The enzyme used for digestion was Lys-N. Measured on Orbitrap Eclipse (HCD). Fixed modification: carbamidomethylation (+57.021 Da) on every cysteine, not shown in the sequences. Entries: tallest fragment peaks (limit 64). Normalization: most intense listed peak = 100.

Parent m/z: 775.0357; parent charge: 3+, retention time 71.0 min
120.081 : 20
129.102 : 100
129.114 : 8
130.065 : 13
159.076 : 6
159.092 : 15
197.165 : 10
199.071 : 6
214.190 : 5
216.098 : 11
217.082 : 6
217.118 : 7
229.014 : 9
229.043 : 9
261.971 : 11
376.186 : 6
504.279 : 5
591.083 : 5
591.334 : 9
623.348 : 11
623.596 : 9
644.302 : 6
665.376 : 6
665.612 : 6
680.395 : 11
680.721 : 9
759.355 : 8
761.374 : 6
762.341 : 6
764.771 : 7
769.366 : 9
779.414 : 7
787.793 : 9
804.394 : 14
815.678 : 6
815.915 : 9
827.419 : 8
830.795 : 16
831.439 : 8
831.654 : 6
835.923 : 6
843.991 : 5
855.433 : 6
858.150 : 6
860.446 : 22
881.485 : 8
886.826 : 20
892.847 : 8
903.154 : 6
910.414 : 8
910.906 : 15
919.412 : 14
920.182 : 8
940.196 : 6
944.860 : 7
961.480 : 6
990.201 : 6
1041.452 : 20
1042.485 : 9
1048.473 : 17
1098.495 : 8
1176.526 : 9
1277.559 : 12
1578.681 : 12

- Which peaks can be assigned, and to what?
  y7 at 804.394, y8 +D at 919.412, y9 +E at 1048.473, y10 +Q at 1176.526, y11 +T at 1277.559, y13 +DW at 1578.681, y15++ +LQ at 910.414, y17++ +FD at 1041.452, b4 at 504.279, b7 +LQD at 860.446, a2 at 214.190, parent-NH3+++ at 769.366, int IFD at 376.186, immonium F at 120.081, immonium R at 129.114, immonium W at 159.092

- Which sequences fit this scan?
    KIFDLQDWTQEDERDKDAA, probability 99%

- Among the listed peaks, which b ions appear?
  b4 and b7.

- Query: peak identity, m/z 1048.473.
  At m/z 1048.473 the ion is y9, which denotes the last 9 residues (EDERDKDAA), charge 1+.

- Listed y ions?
  y7, y8, y9, y10, y11, y13, y15 and y17.